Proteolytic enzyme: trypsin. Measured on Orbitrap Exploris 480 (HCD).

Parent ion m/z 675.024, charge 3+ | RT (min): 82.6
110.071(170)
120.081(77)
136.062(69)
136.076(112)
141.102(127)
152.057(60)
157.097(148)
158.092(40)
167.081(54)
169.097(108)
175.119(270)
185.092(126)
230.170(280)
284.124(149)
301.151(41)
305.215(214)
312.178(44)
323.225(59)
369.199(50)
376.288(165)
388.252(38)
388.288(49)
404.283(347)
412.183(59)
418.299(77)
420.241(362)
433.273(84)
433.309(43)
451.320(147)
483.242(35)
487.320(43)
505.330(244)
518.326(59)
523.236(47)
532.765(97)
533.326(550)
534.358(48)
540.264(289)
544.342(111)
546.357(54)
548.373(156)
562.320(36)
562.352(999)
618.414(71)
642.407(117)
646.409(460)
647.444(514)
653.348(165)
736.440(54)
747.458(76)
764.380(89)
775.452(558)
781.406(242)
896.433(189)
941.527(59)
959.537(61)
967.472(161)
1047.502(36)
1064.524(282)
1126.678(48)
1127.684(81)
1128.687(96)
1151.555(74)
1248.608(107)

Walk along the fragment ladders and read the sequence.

In neutral form, the 3+ precursor at m/z 675.024 has a mass of 2022.050 Da.

Series: y; read from: C-terminus; start: water plus a proton (19.018):
y1 175.119: +156.101 = R
y2 312.178: +137.059 = H
y3 369.199: +57.021 = G
y4 483.242: +114.043 = N
y5 540.264: +57.022 = G
y6 653.348: +113.084 = L/I
y7 781.406: +128.058 = Q
y8 896.433: +115.027 = D
y9 967.472: +71.039 = A
y10 1064.524: +97.052 = P
y11 1151.555: +87.031 = S
y12 1248.608: +97.053 = P
Remainder from the last y ion to MH+: 774.45 = a gap (residues unknown)

For the b series, read from the N-terminus and start from a proton (1.007):
b1 420.241: +419.234 = D with the terminal +304.21
b2 533.326: +113.085 = L/I
b3 646.409: +113.083 = L/I
b4 775.452: +129.043 = E
b6 959.537: +184.085 = a mass that would fit P + S

Assigned peptide [TMTpro]-DLLEPSPADQLGNGHR, theoretical mass 2022.046 Da. The steps do not tell L from I, so the letters chosen there are not shown by the ladders.

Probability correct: 99%
Peak annotations: {"y1": 175.119, "y2": 312.178, "y3": 369.199, "y4": 483.242, "y5": 540.264, "y6": 653.348, "y7": 781.406, "y8": 896.433, "y9": 967.472, "y10": 1064.524, "y10^2": 532.765, "y11": 1151.555, "y12": 1248.608, "b1": 420.241, "b2": 533.326, "b3": 646.409, "b4": 775.452, "b6": 959.537, "y1-NH3": 158.092, "y5-NH3": 523.236, "y7-NH3": 764.380, "y10-NH3": 1047.502, "b6-H2O": 941.527, "a2": 505.330, "a3": 618.414, "a4": 747.458, "internal PA-CO": 141.102, "internal PS-CO": 157.097, "internal PS-H2O": 167.081, "internal PA": 169.097, "internal PS": 185.092, "internal PAD": 284.124, "internal PADQ": 412.183, "immonium H": 110.071, "whole tag": 305.215}